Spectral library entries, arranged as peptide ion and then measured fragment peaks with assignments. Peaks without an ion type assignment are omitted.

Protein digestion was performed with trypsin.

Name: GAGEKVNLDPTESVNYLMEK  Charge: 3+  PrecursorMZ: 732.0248
  171.112[23.6%] = internal-PT-CO
  181.097[18.2%] = internal-PT-H2O
  186.087[10.3%] = b3
  187.072[19.4%] = internal-GE
  199.107[19.5%] = internal-PT
  200.139[10.5%] = internal-NL-CO
  201.123[10.9%] = internal-LD-CO
  228.134[10.1%] = internal-NL
  229.118[10.8%] = internal-LD
  258.145[16.3%] = y2-H2O
  276.155[13.2%] = y2
  310.138[10.4%] = internal-PTE-H2O
  328.150[8.9%] = internal-PTE
  407.197[24.4%] = y3
  520.277[16.8%] = y4
  542.290[19.6%] = b6
  646.809[11.5%] = y11-H2O²⁺
  655.815[25.1%] = y11²⁺
  656.327[39.7%] = b7
  683.346[15.2%] = y5
  726.023[8.7%] = precursor-H2O³⁺
  756.385[25.1%] = b15²⁺
  769.425[26.4%] = b8
  797.385[39.6%] = y6
  867.418[14.2%] = b9-NH3
  884.446[100.0%] = b9
  896.451[25.6%] = y7
  983.486[53.4%] = y8
  1112.547[72.8%] = y9
  1213.574[18.5%] = y10
  1292.613[9.9%] = y11-H2O
  1310.637[22.4%] = y11
Reliability: firm

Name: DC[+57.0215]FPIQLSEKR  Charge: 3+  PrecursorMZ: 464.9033
  101.071[15.0%] = imm. Q
  102.055[16.0%] = imm. E
  120.081[100.0%] = imm. F
  133.044[16.1%] = imm. C(cam)
  175.119[59.9%] = y1
  276.065[41.0%] = b2
  303.212[16.3%] = y2
  339.203[15.3%] = internal-PIQ
  437.258[13.0%] = y7²⁺
  485.787[56.2%] = y8²⁺
  519.290[16.6%] = y4
  559.325[32.6%] = y9²⁺
  632.374[25.4%] = y5
  760.432[42.3%] = y6
  873.516[16.0%] = y7
Reliability: firm

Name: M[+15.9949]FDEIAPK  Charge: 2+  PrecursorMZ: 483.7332
  70.066[35.4%] = imm. P
  84.045[8.1%] = imm. E-H2O
  84.081[23.4%] = imm. K-NH3
  86.097[100.0%] = imm. L/I
  88.040[4.7%] = imm. D
  102.055[10.8%] = imm. E
  104.053[12.6%] = imm. M
  120.081[34.2%] = imm. F
  129.102[44.6%] = y1-H2O
  130.086[12.2%] = y1-NH3
  147.113[33.2%] = y1
  226.155[7.8%] = y2-H2O
  244.165[45.6%] = y2
  267.116[19.9%] = a2
  295.111[4.8%] = b2
  315.202[14.1%] = y3
  428.287[4.9%] = y4
  451.734[31.5%] = precursor-CH4SO²⁺
  659.302[6.8%] = b6-CH4SO
  672.355[11.0%] = y6
Reliability: firm

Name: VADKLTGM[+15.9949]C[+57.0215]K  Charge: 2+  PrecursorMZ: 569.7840
  84.081[29.7%] = imm. K-NH3
  86.097[40.5%] = imm. L/I
  129.102[100.0%] = y1-H2O
  130.086[13.8%] = y1-NH3
  133.043[12.6%] = imm. C(cam)
  143.118[20.2%] = a2
  147.113[35.2%] = y1
  171.112[14.1%] = b2
  286.138[4.4%] = b3
  289.132[18.4%] = y2-H2O
  307.143[5.2%] = y2
  427.216[5.2%] = y7²⁺
  484.728[10.4%] = y8²⁺
  488.248[4.6%] = y9-CH4SO²⁺
  520.248[10.0%] = y9²⁺
  527.319[4.6%] = b5
  537.782[19.5%] = precursor-CH4SO²⁺
  538.289[22.7%] = precursor-CH4SO²⁺ iso1
  548.250[10.9%] = y5-CH4SO
  612.245[22.4%] = y5
  725.336[15.3%] = y6
  968.450[5.1%] = y8
Reliability: firm

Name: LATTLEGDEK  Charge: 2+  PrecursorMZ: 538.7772
  84.045[5.0%] = imm. E-H2O
  84.081[11.7%] = imm. K-NH3
  86.097[100.0%] = imm. L/I
  88.039[2.3%] = imm. D
  102.055[5.7%] = imm. E
  129.102[40.8%] = y1-H2O
  130.086[6.5%] = y1-NH3
  147.113[16.0%] = y1
  157.133[49.2%] = a2
  173.091[7.8%] = internal-AT
  185.092[9.5%] = internal-TT-H2O
  185.128[48.2%] = b2
  187.145[7.2%] = internal-TL-CO
  203.103[7.6%] = internal-TT
  215.138[6.0%] = internal-TL
  258.145[9.6%] = y2-H2O
  276.155[17.4%] = y2
  286.176[4.8%] = b3
  369.211[5.4%] = b4-H2O
  437.712[4.2%] = y8-H2O²⁺
  448.204[12.3%] = y4
  473.228[9.8%] = y9-H2O²⁺
  529.772[9.6%] = precursor-H2O²⁺
  559.232[2.4%] = y5-H2O
  577.246[16.8%] = y5
  690.331[25.7%] = y6
  791.376[19.8%] = y7
  892.425[41.9%] = y8
  945.444[4.2%] = y9-H2O
  963.464[12.1%] = y9
Reliability: firm